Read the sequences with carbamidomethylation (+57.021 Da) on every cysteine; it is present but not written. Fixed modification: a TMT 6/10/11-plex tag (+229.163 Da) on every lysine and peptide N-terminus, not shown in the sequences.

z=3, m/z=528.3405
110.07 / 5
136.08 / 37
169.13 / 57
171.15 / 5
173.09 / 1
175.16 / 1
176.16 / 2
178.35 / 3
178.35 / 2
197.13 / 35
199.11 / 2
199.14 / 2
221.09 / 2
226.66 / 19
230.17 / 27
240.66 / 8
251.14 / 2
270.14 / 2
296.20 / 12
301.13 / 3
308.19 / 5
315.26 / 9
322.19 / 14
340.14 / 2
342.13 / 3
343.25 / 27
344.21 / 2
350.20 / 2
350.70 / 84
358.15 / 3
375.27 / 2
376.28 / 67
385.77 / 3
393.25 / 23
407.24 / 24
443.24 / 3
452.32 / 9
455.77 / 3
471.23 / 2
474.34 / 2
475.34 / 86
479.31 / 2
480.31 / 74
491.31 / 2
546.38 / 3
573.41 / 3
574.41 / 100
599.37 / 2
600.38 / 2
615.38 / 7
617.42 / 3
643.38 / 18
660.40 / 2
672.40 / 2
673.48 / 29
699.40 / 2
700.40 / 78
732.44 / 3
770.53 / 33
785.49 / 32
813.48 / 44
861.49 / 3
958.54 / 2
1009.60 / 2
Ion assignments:
| m/z | ion |
|---|---|
| 376.28 | y1 |
| 475.34 | y2 |
| 574.41 | y3 |
| 673.48 | y4 |
| 770.53 | y5 |
| 385.77 | y5(2+) |
| 343.25 | b1 |
| 480.31 | b2 |
| 240.66 | b2(2+) |
| 643.38 | b3 |
| 322.19 | b3(2+) |
| 700.40 | b4 |
| 350.70 | b4(2+) |
| 813.48 | b5 |
| 407.24 | b5(2+) |
| 455.77 | b6(2+) |
| 1009.60 | b7 |
| 315.26 | a1 |
| 452.32 | a2 |
| 615.38 | a3 |
| 672.40 | a4 |
| 785.49 | a5 |
| 169.13 | internal-PV-CO |
| 171.15 | internal-VV-CO |
| 197.13 | internal-PV |
| 199.14 | internal-VV |
| 221.09 | internal-YG |
| 296.20 | internal-PVV |
| 301.13 | internal-HY |
| 358.15 | internal-HYG |
| 471.23 | internal-HYGL |
| 110.07 | imm(H) |
| 136.08 | imm(Y) |
| 230.17 | intact tag |
Leading candidate: LHYGLPVVVK [0.99]
Modifications: only the fixed ones
Chemical formula: C71[13C]8H129N15[15N]2O16
Monoisotopic mass: 1582.0012 Da
Precursor error: -1.0 ppm
Share of listed intensity explained: 90%
Bond coverage: 9 of 9
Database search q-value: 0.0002
Order not shown by the fragments: none

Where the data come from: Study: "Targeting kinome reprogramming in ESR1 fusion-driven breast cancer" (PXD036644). The study covers Homo sapiens and Mus musculus. The sample: material: patient-derived xenograft tumor; clinical group: ER-positive breast cancer; fraction: 05. Protease: trypsin. Spectra were acquired by HCD fragmentation; the instrument was LTQ Orbitrap.